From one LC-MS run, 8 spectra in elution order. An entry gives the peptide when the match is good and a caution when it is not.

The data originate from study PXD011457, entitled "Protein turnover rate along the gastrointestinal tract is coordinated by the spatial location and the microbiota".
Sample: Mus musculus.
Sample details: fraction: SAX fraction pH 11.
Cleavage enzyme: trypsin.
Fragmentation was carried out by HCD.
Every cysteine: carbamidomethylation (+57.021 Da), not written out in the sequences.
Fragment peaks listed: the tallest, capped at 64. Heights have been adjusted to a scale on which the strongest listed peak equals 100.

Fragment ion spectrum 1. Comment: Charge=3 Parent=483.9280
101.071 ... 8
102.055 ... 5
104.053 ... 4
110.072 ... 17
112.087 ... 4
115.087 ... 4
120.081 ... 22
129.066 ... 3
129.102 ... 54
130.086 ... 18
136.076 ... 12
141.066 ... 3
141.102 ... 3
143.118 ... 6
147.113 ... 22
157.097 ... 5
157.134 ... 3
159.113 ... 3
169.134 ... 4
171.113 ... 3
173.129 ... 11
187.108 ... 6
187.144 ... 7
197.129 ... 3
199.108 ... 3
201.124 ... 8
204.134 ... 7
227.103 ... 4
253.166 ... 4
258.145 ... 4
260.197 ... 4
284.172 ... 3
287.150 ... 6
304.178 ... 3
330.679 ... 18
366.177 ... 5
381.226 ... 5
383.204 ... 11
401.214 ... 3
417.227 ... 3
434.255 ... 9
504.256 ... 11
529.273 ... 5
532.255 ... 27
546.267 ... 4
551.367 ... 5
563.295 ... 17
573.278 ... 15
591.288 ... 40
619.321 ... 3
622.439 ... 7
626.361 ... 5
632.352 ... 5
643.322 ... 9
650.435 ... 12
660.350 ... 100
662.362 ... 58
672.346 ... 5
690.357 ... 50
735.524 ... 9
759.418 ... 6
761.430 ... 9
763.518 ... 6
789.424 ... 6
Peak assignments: 147.113 -> y(1), 434.255 -> y(3), 563.295 -> y(4), 660.350 -> y(5), 330.679 -> y(5)++, 759.418 -> y(6), 304.178 -> b(2), 504.256 -> b(4), 591.288 -> b(5), 690.357 -> b(6), 789.424 -> b(7), 129.102 -> y(1)-H2O, 130.086 -> y(1)-NH3, 417.227 -> y(3)-NH3, 546.267 -> y(4)-NH3, 643.322 -> y(5)-NH3, 529.273 -> y(9)-NH3++, 287.150 -> b(2)-NH3, 573.278 -> b(5)-H2O, 672.346 -> b(6)-H2O, 662.362 -> a(6), 761.430 -> a(7), 159.113 -> internal SV-CO, 169.134 -> internal VP-CO, 187.108 -> internal SV, 197.129 -> internal VP, 199.108 -> internal PE-CO, 227.103 -> internal PE, 383.204 -> internal PER, 102.055 -> E immonium, 104.053 -> M immonium, 112.087 -> R-NH3 immonium, 120.081 -> F immonium
Likeliest peptide: FRAESVVPERMK picked at isotope +1
Certainty: secure, 99%
Alternative assignments: none in contention
Elemental formula: C63H105N19O18S; Calculated mass: 1447.7606 Da; Intensity explained: 72%; Protein: Diphosphomevalonate decarboxylase (Mvd, Q99JF5)

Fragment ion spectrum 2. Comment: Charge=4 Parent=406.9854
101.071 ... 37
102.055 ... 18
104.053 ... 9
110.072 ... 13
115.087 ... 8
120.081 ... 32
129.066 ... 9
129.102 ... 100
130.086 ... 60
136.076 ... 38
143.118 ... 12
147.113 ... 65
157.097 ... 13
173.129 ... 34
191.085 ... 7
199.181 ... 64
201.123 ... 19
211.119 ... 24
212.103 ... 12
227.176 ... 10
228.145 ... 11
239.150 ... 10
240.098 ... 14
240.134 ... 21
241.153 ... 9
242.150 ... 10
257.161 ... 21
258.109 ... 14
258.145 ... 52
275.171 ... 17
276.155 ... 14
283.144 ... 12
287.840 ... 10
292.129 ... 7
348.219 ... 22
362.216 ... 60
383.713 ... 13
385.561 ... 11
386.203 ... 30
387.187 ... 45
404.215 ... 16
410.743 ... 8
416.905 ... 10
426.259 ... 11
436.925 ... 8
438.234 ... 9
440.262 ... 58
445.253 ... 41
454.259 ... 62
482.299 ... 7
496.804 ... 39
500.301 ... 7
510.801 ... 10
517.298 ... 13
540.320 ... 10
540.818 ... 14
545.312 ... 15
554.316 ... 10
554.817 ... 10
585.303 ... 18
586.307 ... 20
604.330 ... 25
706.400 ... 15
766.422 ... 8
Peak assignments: 147.113 -> y(1), 276.155 -> y(2), 404.215 -> y(3), 517.298 -> y(4), 604.330 -> y(5), 228.145 -> b(2), 241.153 -> b(4)++, 362.216 -> b(6)++, 410.743 -> b(7)++, 454.259 -> b(8)++, 510.801 -> b(9)++, 554.316 -> b(10)++, 129.102 -> y(1)-H2O, 130.086 -> y(1)-NH3, 258.145 -> y(2)-H2O, 386.203 -> y(3)-H2O, 387.187 -> y(3)-NH3, 211.119 -> b(2)-NH3, 706.400 -> b(6)-NH3, 445.253 -> b(8)-H2O++, 545.312 -> b(10)-H2O++, 173.129 -> internal SL-CO, 201.123 -> internal SL, 240.098 -> internal QE-H2O, 242.150 -> internal IQ, 258.109 -> internal QE, 101.071 -> Q immonium, 102.055 -> E immonium, 554.817 -> b(10)++ M+1
Likeliest peptide: ARPRLEPSLSIQEK picked at isotope +1
Certainty: secure, 99%
Alternative assignments: none in contention
Elemental formula: C70H122N22O22; Calculated mass: 1622.9104 Da; Intensity explained: 59%; Protein: Myosin XVB (Myo15b, I7HPW8)

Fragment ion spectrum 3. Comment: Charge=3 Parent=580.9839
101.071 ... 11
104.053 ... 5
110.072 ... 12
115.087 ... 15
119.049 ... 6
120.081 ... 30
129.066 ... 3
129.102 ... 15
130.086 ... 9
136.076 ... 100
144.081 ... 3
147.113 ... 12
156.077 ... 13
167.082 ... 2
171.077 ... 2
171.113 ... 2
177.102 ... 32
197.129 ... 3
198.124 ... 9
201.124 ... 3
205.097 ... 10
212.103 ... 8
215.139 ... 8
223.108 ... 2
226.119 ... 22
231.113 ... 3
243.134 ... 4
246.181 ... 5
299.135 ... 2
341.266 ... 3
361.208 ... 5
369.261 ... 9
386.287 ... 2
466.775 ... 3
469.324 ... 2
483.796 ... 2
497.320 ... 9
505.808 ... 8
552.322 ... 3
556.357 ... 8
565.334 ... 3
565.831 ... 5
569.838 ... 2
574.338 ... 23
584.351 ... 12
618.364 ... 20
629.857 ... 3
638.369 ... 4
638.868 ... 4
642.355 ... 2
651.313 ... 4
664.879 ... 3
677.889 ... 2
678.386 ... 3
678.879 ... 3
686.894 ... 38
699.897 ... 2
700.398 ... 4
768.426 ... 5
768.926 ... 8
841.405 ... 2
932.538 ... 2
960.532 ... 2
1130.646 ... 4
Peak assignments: 156.077 -> y(1), 574.338 -> y(10)++, 638.369 -> y(11)++, 686.894 -> y(12)++, 768.426 -> y(13)++, 205.097 -> b(2), 932.538 -> y(8)-NH3, 466.775 -> y(8)-NH3++, 1130.646 -> y(10)-NH3, 565.334 -> y(10)-H2O++, 565.831 -> y(10)-NH3++, 629.857 -> y(11)-NH3++, 677.889 -> y(12)-H2O++, 678.386 -> y(12)-NH3++, 177.102 -> a(2), 198.124 -> internal PQ-CO, 201.124 -> internal TV, 226.119 -> internal PQ, 101.071 -> Q immonium, 110.072 -> H immonium, 120.081 -> F immonium, 136.076 -> Y immonium, 638.868 -> y(11)++ M+1, 768.926 -> y(13)++ M+1
Likeliest peptide: GFYPQPTPRALRTVH picked at isotope +1
Certainty: probable, 90%
Alternative assignments: none in contention
Elemental formula: C80H122N24O20; Calculated mass: 1738.9267 Da; Intensity explained: 62%; Protein: Estradiol 17-beta-dehydrogenase 2 (Hsd17b2, P51658)

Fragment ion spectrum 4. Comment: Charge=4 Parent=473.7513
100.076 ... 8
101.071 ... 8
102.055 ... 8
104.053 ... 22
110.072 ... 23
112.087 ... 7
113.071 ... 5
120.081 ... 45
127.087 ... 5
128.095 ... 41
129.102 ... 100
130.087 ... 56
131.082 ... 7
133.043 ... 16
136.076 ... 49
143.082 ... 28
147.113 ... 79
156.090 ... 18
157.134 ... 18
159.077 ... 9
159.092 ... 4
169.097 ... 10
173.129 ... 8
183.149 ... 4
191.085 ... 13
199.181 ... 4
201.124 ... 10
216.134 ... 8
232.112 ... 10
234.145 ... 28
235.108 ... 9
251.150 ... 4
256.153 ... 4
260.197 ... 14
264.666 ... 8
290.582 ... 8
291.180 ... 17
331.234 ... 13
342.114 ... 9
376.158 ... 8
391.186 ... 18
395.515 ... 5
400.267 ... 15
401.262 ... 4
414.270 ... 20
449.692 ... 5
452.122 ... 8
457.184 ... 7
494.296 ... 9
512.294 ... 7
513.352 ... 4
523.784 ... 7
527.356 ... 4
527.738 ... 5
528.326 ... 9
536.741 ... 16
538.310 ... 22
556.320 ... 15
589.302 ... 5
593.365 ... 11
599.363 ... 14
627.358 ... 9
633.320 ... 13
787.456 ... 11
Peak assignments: 147.113 -> y(1), 234.145 -> y(2), 787.456 -> y(6), 523.784 -> y(8)++, 589.302 -> y(9)++, 556.320 -> b(6), 627.358 -> b(7), 129.102 -> y(1)-H2O, 130.087 -> y(1)-NH3, 216.134 -> y(2)-H2O, 538.310 -> b(6)-H2O, 157.134 -> a(2), 528.326 -> a(6), 599.363 -> a(7), 104.053 -> M immonium, 110.072 -> H immonium, 112.087 -> R-NH3 immonium, 120.081 -> F immonium, 133.043 -> C(cam) immonium
Likeliest peptide: AIRGGTASMCVFRHLSK picked at isotope +1
Certainty: probable, 90%
Alternative assignments: none in contention
Elemental formula: C80H135N27O22S2; Calculated mass: 1889.9716 Da; Intensity explained: 50%; Protein: Translation initiation factor IF-3, mitochondrial (Mtif3, Q9CZD5)

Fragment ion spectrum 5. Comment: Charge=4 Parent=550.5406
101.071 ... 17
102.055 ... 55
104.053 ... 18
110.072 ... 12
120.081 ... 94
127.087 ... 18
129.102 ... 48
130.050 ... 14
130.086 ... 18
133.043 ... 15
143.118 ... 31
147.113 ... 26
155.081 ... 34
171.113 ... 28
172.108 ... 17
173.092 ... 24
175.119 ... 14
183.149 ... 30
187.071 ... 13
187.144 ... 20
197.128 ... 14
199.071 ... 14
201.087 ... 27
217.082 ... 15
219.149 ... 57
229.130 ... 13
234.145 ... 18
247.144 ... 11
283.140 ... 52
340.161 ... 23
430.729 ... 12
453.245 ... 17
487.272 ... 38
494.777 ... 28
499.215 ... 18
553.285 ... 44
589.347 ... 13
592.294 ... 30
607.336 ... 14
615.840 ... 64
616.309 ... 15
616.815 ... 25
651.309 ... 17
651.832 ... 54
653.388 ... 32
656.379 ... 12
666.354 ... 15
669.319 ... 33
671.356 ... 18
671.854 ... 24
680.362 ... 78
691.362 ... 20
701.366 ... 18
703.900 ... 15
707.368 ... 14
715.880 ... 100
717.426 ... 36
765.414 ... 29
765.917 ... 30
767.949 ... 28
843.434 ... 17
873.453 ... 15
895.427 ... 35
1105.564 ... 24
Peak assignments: 147.113 -> y(1), 494.777 -> y(7)++, 615.840 -> y(9)++, 680.362 -> y(10)++, 715.880 -> y(11)++, 765.414 -> y(12)++, 873.453 -> y(14)++, 171.113 -> b(2), 453.245 -> b(5), 669.319 -> b(7), 129.102 -> y(1)-H2O, 130.086 -> y(1)-NH3, 671.356 -> y(10)-H2O++, 671.854 -> y(10)-NH3++, 707.368 -> y(11)-NH3++, 651.309 -> b(7)-H2O, 143.118 -> a(2), 283.140 -> internal PGQ, 340.161 -> internal GPGQ, 499.215 -> internal PGQSE, 101.071 -> Q immonium, 102.055 -> E immonium, 133.043 -> C(cam) immonium, 765.917 -> y(12)++ M+1
Likeliest peptide: LGPGQSEVAEELCQRLQRK picked at isotope +1
Certainty: probable, 90%
Alternative assignments: none in contention
Elemental formula: C91H156N30O31S; Calculated mass: 2197.1273 Da; Intensity explained: 45%; Protein: Myomegalin (Pde4dip, Q80YT7)

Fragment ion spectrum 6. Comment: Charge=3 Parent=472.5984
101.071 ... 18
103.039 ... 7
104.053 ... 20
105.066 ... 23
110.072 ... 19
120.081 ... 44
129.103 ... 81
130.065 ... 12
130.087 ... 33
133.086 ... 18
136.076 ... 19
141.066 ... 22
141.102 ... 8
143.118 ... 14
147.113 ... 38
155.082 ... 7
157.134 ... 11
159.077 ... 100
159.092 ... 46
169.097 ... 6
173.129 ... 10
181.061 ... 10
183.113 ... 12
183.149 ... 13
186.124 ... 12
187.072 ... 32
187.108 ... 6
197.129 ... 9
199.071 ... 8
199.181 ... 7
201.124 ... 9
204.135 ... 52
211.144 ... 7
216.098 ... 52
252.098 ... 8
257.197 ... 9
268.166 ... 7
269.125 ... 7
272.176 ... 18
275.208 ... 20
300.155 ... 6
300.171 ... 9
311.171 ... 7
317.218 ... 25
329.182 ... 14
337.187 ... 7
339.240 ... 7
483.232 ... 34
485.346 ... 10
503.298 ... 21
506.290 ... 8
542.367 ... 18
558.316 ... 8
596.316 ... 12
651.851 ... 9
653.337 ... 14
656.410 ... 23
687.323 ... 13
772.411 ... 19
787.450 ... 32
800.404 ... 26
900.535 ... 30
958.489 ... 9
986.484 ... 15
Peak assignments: 147.113 -> y(1), 204.135 -> y(2), 317.218 -> y(3), 503.298 -> y(4), 651.851 -> y(11)++, 211.144 -> b(2), 596.316 -> b(5), 653.337 -> b(6), 800.404 -> b(7), 129.103 -> y(1)-H2O, 130.087 -> y(1)-NH3, 186.124 -> y(2)-H2O, 187.108 -> y(2)-NH3, 183.149 -> a(2), 772.411 -> a(7), 483.232 -> internal PRNN(deam), 687.323 -> internal PRNN(deam)GF, 120.081 -> F immonium, 159.092 -> W immonium
Likeliest peptide: LPRNN(deam)GFIWIGK
Certainty: probable, 85%
Alternative assignments: LPRN(deam)NGFIWIGK [outside chance, 15%]
These differ only in where the modification sits.
Elemental formula: C67H102N18O16; Calculated mass: 1414.7721 Da; Intensity explained: 41%; Protein: Scinderin (Scin, Q60604)

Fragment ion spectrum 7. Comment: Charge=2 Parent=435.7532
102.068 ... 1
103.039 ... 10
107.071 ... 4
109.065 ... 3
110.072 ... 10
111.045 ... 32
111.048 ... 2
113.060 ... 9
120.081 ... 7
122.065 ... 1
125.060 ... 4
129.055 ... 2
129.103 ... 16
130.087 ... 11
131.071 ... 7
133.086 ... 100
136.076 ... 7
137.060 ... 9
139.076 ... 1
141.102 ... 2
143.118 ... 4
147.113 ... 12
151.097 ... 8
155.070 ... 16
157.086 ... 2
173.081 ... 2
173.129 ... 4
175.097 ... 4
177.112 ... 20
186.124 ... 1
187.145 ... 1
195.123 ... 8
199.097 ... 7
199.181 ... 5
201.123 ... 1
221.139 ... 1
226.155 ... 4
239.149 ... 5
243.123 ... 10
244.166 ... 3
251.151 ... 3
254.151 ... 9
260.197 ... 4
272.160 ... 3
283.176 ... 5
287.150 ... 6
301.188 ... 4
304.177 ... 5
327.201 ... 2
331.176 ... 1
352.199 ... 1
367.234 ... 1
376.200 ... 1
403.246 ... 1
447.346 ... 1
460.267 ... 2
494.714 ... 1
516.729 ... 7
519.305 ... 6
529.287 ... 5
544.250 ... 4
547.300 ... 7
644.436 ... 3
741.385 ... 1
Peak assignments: 147.113 -> y(1), 244.166 -> y(2), 741.385 -> y(7), 331.176 -> b(3), 529.287 -> b(5), 129.103 -> y(1)-H2O, 130.087 -> y(1)-NH3, 226.155 -> y(2)-H2O
Likeliest peptide: KMAPTPPK picked at isotope +1
Certainty: uncertain, 60%
Alternative assignments: none in contention

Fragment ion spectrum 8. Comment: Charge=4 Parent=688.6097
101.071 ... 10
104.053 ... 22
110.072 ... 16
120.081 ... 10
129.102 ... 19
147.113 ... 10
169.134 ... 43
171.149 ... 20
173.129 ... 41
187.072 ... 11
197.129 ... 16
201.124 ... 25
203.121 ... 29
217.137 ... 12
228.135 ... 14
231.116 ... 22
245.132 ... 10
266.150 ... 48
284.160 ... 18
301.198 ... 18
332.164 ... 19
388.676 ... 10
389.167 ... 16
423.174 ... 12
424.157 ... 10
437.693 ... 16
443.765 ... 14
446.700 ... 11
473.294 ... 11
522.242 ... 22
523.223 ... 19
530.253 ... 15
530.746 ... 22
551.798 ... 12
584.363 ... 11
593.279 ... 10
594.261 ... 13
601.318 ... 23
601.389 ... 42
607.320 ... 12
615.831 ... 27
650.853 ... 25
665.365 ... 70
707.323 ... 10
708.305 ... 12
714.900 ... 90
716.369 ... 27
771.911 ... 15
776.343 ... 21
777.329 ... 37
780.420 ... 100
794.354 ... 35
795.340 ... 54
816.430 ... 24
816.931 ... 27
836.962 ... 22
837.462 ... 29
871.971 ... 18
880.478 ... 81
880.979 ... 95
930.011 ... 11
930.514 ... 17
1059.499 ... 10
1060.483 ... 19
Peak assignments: 147.113 -> y(1), 601.389 -> y(5), 301.198 -> y(5)++, 443.765 -> y(8)++, 551.798 -> y(10)++, 615.831 -> y(11)++, 665.365 -> y(12)++, 714.900 -> y(13)++, 780.420 -> y(14)++, 836.962 -> y(15)++, 880.478 -> y(16)++, 930.011 -> y(17)++, 423.174 -> b(4), 522.242 -> b(5), 593.279 -> b(6), 707.323 -> b(7), 794.354 -> b(8), 129.102 -> y(1)-H2O, 201.124 -> y(2)-NH3, 584.363 -> y(5)-NH3, 607.320 -> y(11)-NH3++, 771.911 -> y(14)-NH3++, 871.971 -> y(16)-NH3++, 776.343 -> b(8)-H2O, 777.329 -> b(8)-NH3, 388.676 -> b(8)-H2O++, 389.167 -> b(8)-NH3++, 437.693 -> b(9)-NH3++, 1059.499 -> b(11)-H2O, 1060.483 -> b(11)-NH3, 530.253 -> b(11)-H2O++, 530.746 -> b(11)-NH3++, 169.134 -> internal PV-CO, 187.072 -> internal DA, 197.129 -> internal PV, 203.121 -> internal MV-CO, 217.137 -> internal IM-CO, 228.135 -> internal VQ, 231.116 -> internal MV, 245.132 -> internal IM, 266.150 -> internal SPV-H2O, 284.160 -> internal SPV, 332.164 -> internal SIM, 101.071 -> Q immonium, 104.053 -> M immonium, 110.072 -> H immonium, 837.462 -> y(15)++ M+1, 880.979 -> y(16)++ M+1, 930.514 -> y(17)++ M+1
Likeliest peptide: NGNHVANSPVSIMVVQSEIGDARRAK picked at isotope +2
Certainty: probable, 90%
Alternative assignments: N(deam)GNHVANSPVSIMVVQSEIGDARRAK picked at isotope +1 [outside chance, 5%]
Either deamidation, or the instrument picked a heavier isotope.
Elemental formula: C114H193N39O38S; Calculated mass: 2748.4089 Da; Intensity explained: 79%; Protein: Filamin-B (Flnb, Q80X90)